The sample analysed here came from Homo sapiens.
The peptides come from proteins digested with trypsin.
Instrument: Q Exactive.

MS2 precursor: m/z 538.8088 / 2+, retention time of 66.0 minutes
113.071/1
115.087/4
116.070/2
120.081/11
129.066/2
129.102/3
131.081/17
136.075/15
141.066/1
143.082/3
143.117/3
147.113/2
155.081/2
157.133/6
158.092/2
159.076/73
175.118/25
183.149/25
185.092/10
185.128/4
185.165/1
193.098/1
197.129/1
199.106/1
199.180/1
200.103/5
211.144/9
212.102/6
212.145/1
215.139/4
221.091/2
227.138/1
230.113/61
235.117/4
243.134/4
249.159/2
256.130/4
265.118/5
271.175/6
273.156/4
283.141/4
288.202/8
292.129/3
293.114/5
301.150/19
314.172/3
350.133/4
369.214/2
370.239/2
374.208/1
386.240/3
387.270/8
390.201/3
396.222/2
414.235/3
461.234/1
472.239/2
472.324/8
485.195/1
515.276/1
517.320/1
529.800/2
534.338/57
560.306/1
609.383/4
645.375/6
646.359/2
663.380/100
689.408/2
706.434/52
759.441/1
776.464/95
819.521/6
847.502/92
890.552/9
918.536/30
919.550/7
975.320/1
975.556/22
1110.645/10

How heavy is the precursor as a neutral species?
Subtract 1.00728 from the m/z and multiply the result by 2: 1075.603 Da.

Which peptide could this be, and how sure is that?
TGAALEFVLR
Chance of being right: 99%

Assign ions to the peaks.
115.087 = internal AA-CO; 120.081 = imm F; 129.066 = internal GA; 131.081 = a2; 141.066 = b2-H2O; 143.082 = internal AA; 157.133 = internal AL-CO; 158.092 = y1-NH3; 159.076 = b2; 175.118 = y1; 185.128 = internal AL; 200.103 = internal GAA; 212.102 = b3-H2O; 215.139 = internal LE-CO; 230.113 = b3; 243.134 = internal LE; 271.175 = y2-NH3; 273.156 = a4; 283.141 = b4-H2O; 288.202 = y2; 301.150 = b4; 314.172 = internal ALE; 386.240 = a5; 387.270 = y3; 390.201 = internal LEF; 396.222 = b5-H2O; 414.235 = b5; 529.800 = p-H2O++; 534.338 = y4; 645.375 = y5-H2O; 646.359 = y5-NH3; 663.380 = y5; 759.441 = y6-NH3; 776.464 = y6; 847.502 = y7; 918.536 = y8; 975.556 = y9